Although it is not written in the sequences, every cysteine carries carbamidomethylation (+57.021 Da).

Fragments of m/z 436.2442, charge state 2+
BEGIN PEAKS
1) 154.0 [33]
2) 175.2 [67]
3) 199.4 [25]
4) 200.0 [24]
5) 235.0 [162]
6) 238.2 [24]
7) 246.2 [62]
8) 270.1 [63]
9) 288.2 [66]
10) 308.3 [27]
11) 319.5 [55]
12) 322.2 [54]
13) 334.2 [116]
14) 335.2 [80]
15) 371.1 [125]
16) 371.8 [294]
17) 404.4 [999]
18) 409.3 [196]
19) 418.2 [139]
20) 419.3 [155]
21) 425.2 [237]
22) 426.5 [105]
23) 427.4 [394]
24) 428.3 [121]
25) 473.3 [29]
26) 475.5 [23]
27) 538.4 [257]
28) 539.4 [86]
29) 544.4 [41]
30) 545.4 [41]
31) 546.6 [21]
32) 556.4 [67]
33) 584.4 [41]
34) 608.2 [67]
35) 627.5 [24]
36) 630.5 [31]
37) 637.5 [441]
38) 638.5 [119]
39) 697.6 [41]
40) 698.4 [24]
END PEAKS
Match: SM[Oxidation]VLHLR (98%)
Modified residues: oxidation on M2
Chemical formula: C37H66N12O10S
Calculated mass: 870.4746 Da
Precursor error: -0.8 ppm
Intensity explained: 40%
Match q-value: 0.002
From protein: Protein Daple (CCDC88C, Q9P219)
Neutral mass: 870.474 Da
Residues whose order the peaks leave open: S1-M2
Matched peaks: 175.2 [y1+ +R]; 288.2 [y2+ +L]; 425.2 [y3+ +H]; 538.4 [y4+ +L]; 637.5 [y5+ +V]; 235.0 [b2+ +SM[Oxidation]]; 334.2 [b3+ +V]; 584.4 [b5+ +LH]; 427.4 [prec-H2O++]; 539.4 [y4+ 13C]; 638.5 [y5+ 13C]

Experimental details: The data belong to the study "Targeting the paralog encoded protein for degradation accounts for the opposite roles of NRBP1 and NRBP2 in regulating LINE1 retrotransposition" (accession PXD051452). Organism: Homo sapiens. Recorded for this sample: strain: MCF-7; material: cells; extract: immunoprecipitate, in-gel trypsin digest. Digested with trypsin. Fragments were measured at unit resolution, so match them within 0.5 m/z.